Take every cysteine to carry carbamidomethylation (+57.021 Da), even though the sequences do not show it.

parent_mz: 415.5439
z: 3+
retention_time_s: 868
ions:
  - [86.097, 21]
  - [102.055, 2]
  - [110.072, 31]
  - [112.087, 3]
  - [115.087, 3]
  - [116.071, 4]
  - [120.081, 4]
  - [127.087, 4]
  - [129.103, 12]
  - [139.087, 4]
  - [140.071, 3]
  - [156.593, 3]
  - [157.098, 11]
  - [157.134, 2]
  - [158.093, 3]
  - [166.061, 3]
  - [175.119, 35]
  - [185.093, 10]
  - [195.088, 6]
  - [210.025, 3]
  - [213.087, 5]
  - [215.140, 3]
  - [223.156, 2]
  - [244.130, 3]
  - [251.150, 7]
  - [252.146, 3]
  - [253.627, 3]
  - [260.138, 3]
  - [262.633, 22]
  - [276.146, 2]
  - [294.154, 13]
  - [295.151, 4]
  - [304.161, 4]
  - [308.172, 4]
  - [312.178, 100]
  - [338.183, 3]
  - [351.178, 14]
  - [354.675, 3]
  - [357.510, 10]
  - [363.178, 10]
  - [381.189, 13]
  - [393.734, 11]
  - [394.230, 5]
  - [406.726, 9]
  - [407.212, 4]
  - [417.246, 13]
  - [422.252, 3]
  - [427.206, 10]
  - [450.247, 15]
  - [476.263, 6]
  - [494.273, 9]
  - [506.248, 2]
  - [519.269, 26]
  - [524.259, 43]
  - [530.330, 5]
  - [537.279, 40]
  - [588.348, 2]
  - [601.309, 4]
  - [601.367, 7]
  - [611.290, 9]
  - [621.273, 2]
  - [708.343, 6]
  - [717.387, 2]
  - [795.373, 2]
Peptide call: (carb)-IHGVSPSPDHR
Assignment confidence: 0.90
Modified residues: carbamylation on the N-terminus | Calculated mass: 1243.6058 Da | Explained intensity: 75% | Bond coverage: 10 of 10 | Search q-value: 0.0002 | Protein match: Uncharacterized protein (NITINOP_0053, A0A0S4KRL7) | Position in protein: 108-118 | Neutral mass: 1243.610 Da | Order taken from the database: none
Marked peaks:
mz,ion
86.097,L/I immonium
110.072,H immonium
112.087,R-NH3 immonium
129.103,a1
156.593,y2(2+)
157.098,b1
158.093,y1-NH3
175.119,y1
185.093,internal SP
195.088,internal HG
213.087,internal PD
244.130,internal GVS
253.627,y4-H2O(2+)
260.138,b5-H2O(2+)
262.633,y4(2+)
276.146,b2-H2O
294.154,b2
295.151,y2-NH3
312.178,y2
351.178,b3
354.675,y6(2+)
381.189,internal HGVS
422.252,a4
427.206,y3
450.247,b4
506.248,y4-H2O
519.269,b5-H2O
524.259,y4
537.279,b5
611.290,y5
708.343,y6
795.373,y7

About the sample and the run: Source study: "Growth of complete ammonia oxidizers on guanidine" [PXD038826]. The sample is from Candidatus Nitrospira inopinata. Digest: trypsin. How were the spectra acquired? On Q Exactive HF, using HCD.